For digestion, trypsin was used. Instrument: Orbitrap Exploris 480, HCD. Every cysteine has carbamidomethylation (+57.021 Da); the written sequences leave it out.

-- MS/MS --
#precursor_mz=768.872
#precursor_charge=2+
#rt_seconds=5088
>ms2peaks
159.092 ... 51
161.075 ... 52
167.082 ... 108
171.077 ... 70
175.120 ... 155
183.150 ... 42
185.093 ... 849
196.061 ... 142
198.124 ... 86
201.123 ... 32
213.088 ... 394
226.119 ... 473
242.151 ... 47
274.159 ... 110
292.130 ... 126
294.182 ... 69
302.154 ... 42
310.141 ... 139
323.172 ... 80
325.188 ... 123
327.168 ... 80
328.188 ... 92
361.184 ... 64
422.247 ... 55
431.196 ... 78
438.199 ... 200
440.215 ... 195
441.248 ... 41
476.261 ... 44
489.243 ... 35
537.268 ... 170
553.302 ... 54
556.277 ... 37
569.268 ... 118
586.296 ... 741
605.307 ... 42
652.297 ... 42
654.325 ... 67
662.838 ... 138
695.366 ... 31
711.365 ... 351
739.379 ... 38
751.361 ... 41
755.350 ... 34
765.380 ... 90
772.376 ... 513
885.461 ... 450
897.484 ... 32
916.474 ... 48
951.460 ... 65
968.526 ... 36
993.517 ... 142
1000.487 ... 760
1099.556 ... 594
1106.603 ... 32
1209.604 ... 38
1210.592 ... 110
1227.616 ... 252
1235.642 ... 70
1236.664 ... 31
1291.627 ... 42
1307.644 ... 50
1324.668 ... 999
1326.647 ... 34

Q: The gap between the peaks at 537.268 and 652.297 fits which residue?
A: The difference is 115.029, which corresponds to aspartate (D), residue mass 115.027.

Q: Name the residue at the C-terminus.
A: R = arginine.

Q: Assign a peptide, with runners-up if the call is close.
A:
#1 DPPQVDIWPQGER [90%]

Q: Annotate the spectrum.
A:
immonium W 159.092
y(1) 175.120
a(2) 185.093
internal PQ-CO 198.124
b(2) 213.088
internal PQ 226.119
b(3)-H2O 292.130
b(3) 310.141
internal PPQ 323.172
internal PQV 325.188
internal VDI 328.188
y(3) 361.184
b(4) 438.199
internal PQVD 440.215
y(4) 489.243
b(5) 537.268
internal PQVDI 553.302
y(5)-NH3 569.268
y(5) 586.296
y(10)-H2O++ 605.307
b(6) 652.297
y(11)-NH3++ 654.325
y(11)++ 662.838
y(12)++ 711.365
internal PQVDIW 739.379
y(6)-NH3 755.350
b(7) 765.380
y(6) 772.376
y(7) 885.461
b(8) 951.460
y(8) 1000.487
y(9) 1099.556
y(10)-H2O 1209.604
y(10)-NH3 1210.592
y(10) 1227.616
y(11)-NH3 1307.644
y(11) 1324.668